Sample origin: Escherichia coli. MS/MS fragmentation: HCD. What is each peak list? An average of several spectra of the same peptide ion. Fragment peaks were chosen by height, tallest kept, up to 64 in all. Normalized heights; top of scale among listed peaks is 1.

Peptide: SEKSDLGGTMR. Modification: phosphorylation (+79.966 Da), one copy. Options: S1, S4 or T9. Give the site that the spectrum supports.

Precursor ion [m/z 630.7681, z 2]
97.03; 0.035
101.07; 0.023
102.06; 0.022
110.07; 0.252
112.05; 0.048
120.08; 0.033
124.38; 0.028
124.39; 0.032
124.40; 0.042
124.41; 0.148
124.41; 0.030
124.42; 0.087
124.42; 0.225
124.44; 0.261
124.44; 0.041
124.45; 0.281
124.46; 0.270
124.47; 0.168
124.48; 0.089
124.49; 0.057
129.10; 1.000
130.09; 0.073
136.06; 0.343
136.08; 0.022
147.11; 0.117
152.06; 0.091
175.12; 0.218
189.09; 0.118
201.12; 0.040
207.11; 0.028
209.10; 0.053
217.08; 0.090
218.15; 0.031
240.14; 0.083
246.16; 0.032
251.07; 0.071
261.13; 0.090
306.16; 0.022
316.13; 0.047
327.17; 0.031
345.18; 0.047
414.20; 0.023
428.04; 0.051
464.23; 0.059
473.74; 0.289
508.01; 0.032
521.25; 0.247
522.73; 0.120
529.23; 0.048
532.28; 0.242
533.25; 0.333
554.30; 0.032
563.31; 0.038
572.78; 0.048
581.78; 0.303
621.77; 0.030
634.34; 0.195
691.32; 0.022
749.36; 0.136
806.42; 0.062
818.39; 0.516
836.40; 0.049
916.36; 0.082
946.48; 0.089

Checked against b2 at 217.08, y9++ at 522.73 and y8 at 916.36: S4 fits, no fit for S1. Localization to S4 is in line with y5 at 521.25, y6 at 634.34 and y7 at 749.36; localization to T9 is not. SEKS[+79.9663]DLGGTMR, with S4 as the site.

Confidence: secure
Labelled peaks:
imm(E) 102.06
y1 175.12
a2 189.09
b2 217.08
y5++ 261.13
y2 306.16
b3-H2O 327.17
b3 345.18
b4-H3PO4 414.20
y4 464.23
y9-H3PO4++ 473.74
y5 521.25
y9++ 522.73
b5-H3PO4 529.23
prec-H3PO4++ 581.78
prec-H2O++ 621.77
y6 634.34
y7 749.36
y8-H3PO4 818.39
y8 916.36
y9-H3PO4 946.48